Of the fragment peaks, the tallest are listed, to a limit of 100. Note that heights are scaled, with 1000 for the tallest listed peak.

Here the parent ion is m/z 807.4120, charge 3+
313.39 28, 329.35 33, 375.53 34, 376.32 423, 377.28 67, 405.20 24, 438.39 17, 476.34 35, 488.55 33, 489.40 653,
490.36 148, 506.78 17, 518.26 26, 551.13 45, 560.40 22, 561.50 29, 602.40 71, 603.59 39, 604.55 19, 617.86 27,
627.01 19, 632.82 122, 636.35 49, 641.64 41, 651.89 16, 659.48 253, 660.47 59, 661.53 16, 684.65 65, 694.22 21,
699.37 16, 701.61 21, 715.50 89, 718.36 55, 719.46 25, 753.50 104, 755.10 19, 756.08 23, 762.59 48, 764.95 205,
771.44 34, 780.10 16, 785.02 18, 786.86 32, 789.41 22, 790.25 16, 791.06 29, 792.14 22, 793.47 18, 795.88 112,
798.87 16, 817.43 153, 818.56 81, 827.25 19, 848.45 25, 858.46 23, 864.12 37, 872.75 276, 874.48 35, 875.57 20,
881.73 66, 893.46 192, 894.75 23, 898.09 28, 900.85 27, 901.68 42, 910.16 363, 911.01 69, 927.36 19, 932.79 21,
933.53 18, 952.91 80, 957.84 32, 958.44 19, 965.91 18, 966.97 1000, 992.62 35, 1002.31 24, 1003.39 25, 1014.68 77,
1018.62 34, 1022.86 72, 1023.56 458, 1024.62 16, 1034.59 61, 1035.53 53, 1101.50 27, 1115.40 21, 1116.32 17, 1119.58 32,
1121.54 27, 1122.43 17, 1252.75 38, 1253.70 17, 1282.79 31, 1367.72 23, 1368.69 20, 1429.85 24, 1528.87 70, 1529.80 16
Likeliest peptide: (+229.16)-VFQNVGC(+57.02)SMDC(+57.02)SFGILK(+229.16)
Certainty: very strong
Monoisotopic mass: 2419.2104 Da
Explained intensity: 42%
Protein: Xanthine dehydrogenase (PAPYR_3035, A0ABQ8USU5)
Species: Paratrimastix pyriformis
Neutral mass: 2419.214 Da
Explained peaks: y1 (376.32) | y2 (489.40) | y3 (602.40) | y4 (659.48) | y6 (893.46) | b1 (329.35) | b2 (476.34) | b4 (718.36) | b5 (817.43) | b6 (874.48) | b7 (1034.59) | b8 (1121.54) | b10 (1367.72) | b14++ (910.16) | b13-H2O++ or b13-NH3++ (872.75) | y1 13C (377.28) | y2 13C (490.36) | y4 13C (660.47) | b4 13C (719.46) | b5 13C (818.56) | b8 13C (1122.43)

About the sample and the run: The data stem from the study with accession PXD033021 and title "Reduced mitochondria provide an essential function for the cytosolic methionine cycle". The sample was taken from Paratrimastix pyriformis. Conditions of this sample: material: cells; tmt channels: differential centrifugation subcellular fractions (LOPIT). Proteolysis was carried out with trypsin. MS/MS on Orbitrap Fusion, fragmentation by CID. Fragments were measured at unit resolution, so match them within 0.5 m/z.